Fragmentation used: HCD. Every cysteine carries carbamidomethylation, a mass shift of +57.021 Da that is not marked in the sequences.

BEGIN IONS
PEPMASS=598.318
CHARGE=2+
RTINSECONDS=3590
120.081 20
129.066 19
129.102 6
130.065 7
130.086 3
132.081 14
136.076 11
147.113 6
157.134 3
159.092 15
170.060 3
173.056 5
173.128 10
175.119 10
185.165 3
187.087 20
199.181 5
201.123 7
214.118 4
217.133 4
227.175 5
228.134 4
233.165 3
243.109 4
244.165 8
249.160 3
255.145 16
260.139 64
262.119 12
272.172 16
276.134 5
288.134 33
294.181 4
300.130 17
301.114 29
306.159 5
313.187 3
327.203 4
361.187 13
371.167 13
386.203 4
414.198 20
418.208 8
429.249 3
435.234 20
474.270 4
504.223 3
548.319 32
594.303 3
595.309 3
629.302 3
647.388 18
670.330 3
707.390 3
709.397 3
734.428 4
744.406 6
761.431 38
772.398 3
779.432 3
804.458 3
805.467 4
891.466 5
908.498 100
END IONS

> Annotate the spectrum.
y(1) +R: 175.119
y(2) +P: 272.172
y(3) +Y: 435.234
y(4) +I: 548.319
y(5) +V: 647.388
y(6) +N: 761.431
y(7) +F: 908.498
b(2) +TW: 288.134
y(2)-NH3: 255.145
y(3)-NH3: 418.208
y(6)-NH3: 744.406
y(7)-NH3: 891.466
a(2): 260.139
internal NV: 214.118
internal FN: 262.119
internal NVI: 327.203
internal FNV: 361.187
internal FNVI: 474.270
imm F: 120.081
imm Y: 136.076
imm W: 159.092

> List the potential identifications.
TWFNVIYPR
Assignment confidence: near certain, 99%

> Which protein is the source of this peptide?
Bifunctional arginine demethylase and lysyl-hydroxylase JMJD6 (JMJD6, Q6NYC1), residues 234 to 242.

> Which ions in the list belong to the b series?
b2.

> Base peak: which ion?
That peak, m/z 908.498, is y(7): the last 7 residues (FNVIYPR), charge 1+.

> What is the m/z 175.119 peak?
The identity of the m/z 175.119 peak is y(1): the last residue (R), charge 1+.